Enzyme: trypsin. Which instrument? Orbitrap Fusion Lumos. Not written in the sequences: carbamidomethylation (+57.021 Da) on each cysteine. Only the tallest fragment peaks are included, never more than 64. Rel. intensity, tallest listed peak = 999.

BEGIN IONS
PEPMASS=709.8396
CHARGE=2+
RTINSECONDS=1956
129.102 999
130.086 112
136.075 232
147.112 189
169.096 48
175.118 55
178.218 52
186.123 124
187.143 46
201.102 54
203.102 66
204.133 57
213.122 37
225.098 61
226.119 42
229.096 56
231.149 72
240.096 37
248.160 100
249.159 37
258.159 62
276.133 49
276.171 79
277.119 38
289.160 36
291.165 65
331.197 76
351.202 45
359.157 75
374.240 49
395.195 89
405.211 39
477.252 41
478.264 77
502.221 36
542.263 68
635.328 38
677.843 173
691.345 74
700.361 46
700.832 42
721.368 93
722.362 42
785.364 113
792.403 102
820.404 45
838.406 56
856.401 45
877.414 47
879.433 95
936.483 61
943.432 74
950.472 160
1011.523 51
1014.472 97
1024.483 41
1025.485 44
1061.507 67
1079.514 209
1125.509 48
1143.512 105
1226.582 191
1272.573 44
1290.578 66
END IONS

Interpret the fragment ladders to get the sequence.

The neutral mass is 1417.665 Da for the 2+ precursor at m/z 709.8396.

Series: y; read from: C-terminus; start: water plus a proton (19.018):
y1 147.112: +128.094 = K
y2 248.160: +101.048 = T
y3 395.195: +147.035 = M(+15.99)
y4 542.263: +147.068 = F
y6 785.364: +243.101 = a gap that may be D + Q, or E + N, or G + W (this step gives no order)
y7 856.401: +71.037 = A
y8 943.432: +87.031 = S
y9 1014.472: +71.040 = A
y10 1143.512: +129.040 = E
y11 1290.578: +147.066 = F
From the last y ion to the intact peptide (MH+): 128.09 = K

In the b series, reading runs from the N-terminus and begins at a proton (1.007):
b2 276.171: +275.164 = a gap that may be F + K (this step gives no order)
b3 405.211: +129.040 = E
b? 691.345: +286.134 = a gap, not read here
b? 877.414: +186.069 = W
b? 1024.483: +147.069 = F
b? 1272.573: +248.090 = a gap that may be M(+15.99) + T (this step gives no order)
What is left from the last b ion to MH+ less water: 128.09 = K

Across the two ladders, b 691.345 to the complement of y 785.364: 57.03 = G

The spectrum matches KFEASAGWFM(ox)TK, whose calculated mass is 1417.670 Da.

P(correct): 99%
Assigned peaks:
129.102: y1-18
130.086: y1-17
147.112: y1
248.160: y2
258.159: b2-18
276.171: b2
331.197: y3-64
359.157: EASA internal
395.195: y3
405.211: b3
478.264: y4-64
542.263: y4
677.843: precursor-64^2+
691.345: b7
700.832: precursor-18^2+
721.368: y6-64
785.364: y6
792.403: y7-64
856.401: y7
877.414: b8
879.433: y8-64
943.432: y8
950.472: y9-64
1014.472: y9
1024.483: b9
1025.485: b9 isotope
1079.514: y10-64
1125.509: y10-18
1143.512: y10
1226.582: y11-64
1272.573: b11
1290.578: y11